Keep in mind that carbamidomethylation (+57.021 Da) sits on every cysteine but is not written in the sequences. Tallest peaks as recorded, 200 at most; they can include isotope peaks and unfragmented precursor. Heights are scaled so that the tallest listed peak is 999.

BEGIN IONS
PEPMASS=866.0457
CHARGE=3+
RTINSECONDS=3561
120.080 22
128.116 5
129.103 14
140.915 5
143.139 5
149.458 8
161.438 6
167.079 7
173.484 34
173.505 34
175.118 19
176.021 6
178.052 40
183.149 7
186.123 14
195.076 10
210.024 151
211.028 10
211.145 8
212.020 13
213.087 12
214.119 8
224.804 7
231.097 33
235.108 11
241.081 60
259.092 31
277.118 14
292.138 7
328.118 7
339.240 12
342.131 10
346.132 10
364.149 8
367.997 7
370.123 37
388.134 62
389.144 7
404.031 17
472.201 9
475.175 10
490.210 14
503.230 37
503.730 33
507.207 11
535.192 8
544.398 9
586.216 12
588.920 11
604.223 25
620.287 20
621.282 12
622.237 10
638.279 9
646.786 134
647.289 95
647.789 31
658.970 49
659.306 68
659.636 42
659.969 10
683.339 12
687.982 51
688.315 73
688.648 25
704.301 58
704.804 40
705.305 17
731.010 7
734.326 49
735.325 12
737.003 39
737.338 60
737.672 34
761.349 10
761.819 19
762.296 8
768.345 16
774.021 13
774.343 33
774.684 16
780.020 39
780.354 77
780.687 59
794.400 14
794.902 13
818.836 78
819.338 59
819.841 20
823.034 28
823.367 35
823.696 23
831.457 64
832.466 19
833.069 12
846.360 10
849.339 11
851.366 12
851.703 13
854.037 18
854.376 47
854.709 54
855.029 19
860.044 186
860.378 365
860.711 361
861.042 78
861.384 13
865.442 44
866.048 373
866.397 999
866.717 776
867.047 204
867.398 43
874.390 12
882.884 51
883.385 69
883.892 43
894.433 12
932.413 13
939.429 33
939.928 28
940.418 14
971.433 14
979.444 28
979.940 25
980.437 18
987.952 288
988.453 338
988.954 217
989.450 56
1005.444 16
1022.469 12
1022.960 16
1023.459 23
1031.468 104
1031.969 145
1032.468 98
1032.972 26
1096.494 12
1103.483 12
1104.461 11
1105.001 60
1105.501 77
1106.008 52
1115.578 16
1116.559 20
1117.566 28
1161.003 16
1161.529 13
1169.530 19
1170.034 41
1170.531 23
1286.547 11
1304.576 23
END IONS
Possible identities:
  EEEFSPLKNDDTADRDNPSTCR	99%
Mass error: +0.4 ppm
Explained intensity: 58%
Cleavages seen: 16 of 21
From protein: UDP-N-acetylhexosamine pyrophosphorylase-like protein 1 (Uap1l1, Q3TW96)
Protein positions: 403-424
Organism: Mus musculus
Precursor neutral mass: 2595.115 Da
Order not fixed by the main ion series: T12-D14, P18-C21
Explained peaks:
- y1, 175.12
- y5, 620.29
- y6, 734.33
- y7, 849.34
- y8, 1005.44
- y8²⁺, 503.23
- y11²⁺, 646.79
- y12²⁺, 704.30
- y13²⁺, 761.82
- y14²⁺, 818.84
- y15²⁺, 882.88
- y16²⁺, 939.43
- y17²⁺, 987.95
- y18²⁺, 1031.47
- y19²⁺, 1105.00
- y19³⁺, 737.00
- y20²⁺, 1169.53
- y20³⁺, 780.02
- y21³⁺, 823.03
- b2, 259.09
- b3, 388.13
- b5, 622.24
- b11, 1304.58
- b15²⁺, 874.39
- y11-NH3²⁺, 638.28
- y17-NH3²⁺, 979.44
- y18-H2O²⁺, 1022.47
- y19-NH3²⁺, 1096.49
- y20-NH3²⁺, 1161.00
- b2-H2O, 241.08
- b3-H2O, 370.12
- b5-H2O, 604.22
- b11-H2O, 1286.55
- a2, 231.10
- p-H2O³⁺, 860.04
- p-NH3³⁺, 860.38
- p³⁺, 866.05
- int. PL-CO, 183.15
- int. PL, 211.15
- int. FS, 235.11
- int. EF, 277.12
- int. PLK, 339.24
- int. EFS, 364.15
- int. PLKNDD, 683.34
- immonium F, 120.08
- y8²⁺ M+1, 503.73
- y11²⁺ M+1, 647.29
- y11²⁺ M+2, 647.79
- y12²⁺ M+1, 704.80
- y12²⁺ M+2, 705.31
- y6 M+1, 735.33
- y19³⁺ M+1, 737.34
- y19³⁺ M+2, 737.67
- y20³⁺ M+1, 780.35
- y20³⁺ M+2, 780.69
- y14²⁺ M+1, 819.34
- y14²⁺ M+2, 819.84
- y21³⁺ M+1, 823.37
- y21³⁺ M+2, 823.70
- p-NH3³⁺ M+1, 860.71
- p-NH3³⁺ M+2, 861.04
- p-NH3³⁺ M+3, 861.38
- y15²⁺ M+1, 883.39
- y15²⁺ M+2, 883.89
- y16²⁺ M+1, 939.93
- y17-NH3²⁺ M+1, 979.94
- y17-NH3²⁺ M+2, 980.44
- y17²⁺ M+1, 988.45
- y17²⁺ M+2, 988.95
- y17²⁺ M+3, 989.45
- y18²⁺ M+1, 1031.97
- y18²⁺ M+2, 1032.47
- y18²⁺ M+3, 1032.97
- y19²⁺ M+1, 1105.50
- y19²⁺ M+2, 1106.01
- y20²⁺ M+1, 1170.03
- y20²⁺ M+2, 1170.53

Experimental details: Sample from Mus musculus. Protein cleavage by trypsin. Data were collected with HCD fragmentation on Orbitrap Fusion Lumos.